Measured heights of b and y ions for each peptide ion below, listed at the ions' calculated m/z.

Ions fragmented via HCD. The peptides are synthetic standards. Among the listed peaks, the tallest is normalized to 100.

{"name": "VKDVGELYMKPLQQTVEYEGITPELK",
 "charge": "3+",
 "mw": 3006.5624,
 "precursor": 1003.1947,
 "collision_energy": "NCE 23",
 "mz_values": [147.113, 228.171, 260.197, 343.198, 442.266, 486.292, 587.340, 628.330, 741.414, 757.445, 815.437, 915.495, 980.016, 987.033, 1035.518, 1049.551, 1061.548, 1126.069, 1134.085, 1163.613, 1178.594, 1277.662, 1378.710, 1390.707],
 "intensity_values": [29, 48, 31, 39, 35, 100, 51, 23, 38, 43, 27, 38, 36, 23, 33, 59, 20, 26, 32, 36, 73, 47, 40, 40],
 "annotation": ["y1", "b2", "y2", "b3", "b4", "y4", "y5", "b6", "b7", "y7", "b14++", "b16++", "b17++", "y17++", "b9", "y9", "b18++", "b19++", "y19++", "b10", "y10", "y11", "y12", "y24++"]}

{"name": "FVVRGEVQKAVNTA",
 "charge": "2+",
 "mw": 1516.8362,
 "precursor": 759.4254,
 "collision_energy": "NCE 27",
 "mz_values": [191.103, 305.146, 404.214, 475.251, 522.303, 557.822, 603.346, 607.356, 664.378, 688.378, 714.902, 731.405, 787.446, 915.505, 1016.537, 1043.600, 1114.637, 1213.705],
 "intensity_values": [11, 19, 10, 12, 16, 83, 11, 100, 43, 18, 52, 9, 33, 55, 7, 43, 31, 33],
 "annotation": ["y2", "y3", "y4", "y5", "b9++", "b10++", "y6", "b11++", "b12++", "b6", "b13++", "y7", "b7", "b8", "y10", "b9", "b10", "b11"]}

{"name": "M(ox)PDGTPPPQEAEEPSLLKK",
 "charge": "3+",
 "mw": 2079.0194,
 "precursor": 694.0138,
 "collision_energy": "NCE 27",
 "mz_values": [147.113, 245.095, 275.208, 343.234, 360.122, 388.292, 417.144, 472.277, 507.795, 518.192, 572.316, 588.408, 615.244, 684.872, 685.461, 712.297, 733.398, 781.925, 809.350, 814.503, 832.449, 860.959, 918.473, 937.408, 943.546, 966.999, 1014.583, 1066.451, 1143.626, 1266.531, 1271.684, 1368.737, 1395.573, 1465.790],
 "intensity_values": [4, 10, 6, 4, 1, 3, 3, 1, 7, 36, 6, 1, 17, 13, 38, 11, 21, 100, 1, 15, 5, 4, 7, 7, 28, 10, 26, 4, 27, 1, 8, 9, 1, 3],
 "annotation": ["y1", "b2", "y2", "y6++", "b3", "y3", "b4", "y8++", "y9++", "b5", "y10++", "y5", "b6", "y12++", "y6", "b7", "y13++", "y14++", "b8", "y7", "y15++", "y16++", "y17++", "b9", "y8", "y18++", "y9", "b10", "y10", "b12", "y11", "y12", "b13", "y13"]}

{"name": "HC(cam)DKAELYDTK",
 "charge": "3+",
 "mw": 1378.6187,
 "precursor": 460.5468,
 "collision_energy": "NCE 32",
 "mz_values": [147.113, 248.160, 263.629, 271.113, 298.097, 306.632, 363.187, 371.153, 413.124, 427.695, 484.258, 509.227, 526.251, 541.219, 541.772, 566.740, 612.256, 617.264, 621.787, 639.335, 741.298, 768.377, 839.415, 854.383, 967.509, 1017.446, 1132.473],
 "intensity_values": [27, 100, 1, 1, 21, 14, 14, 12, 19, 12, 1, 4, 19, 10, 1, 18, 4, 1, 4, 15, 12, 8, 5, 4, 1, 1, 1],
 "annotation": ["y1", "y2", "y4++", "b4++", "b2", "b5++", "y3", "b6++", "b3", "b7++", "y8++", "b8++", "y4", "b4", "y9++", "b9++", "b5", "b10++", "y10++", "y5", "b6", "y6", "y7", "b7", "y8", "b8", "b9"]}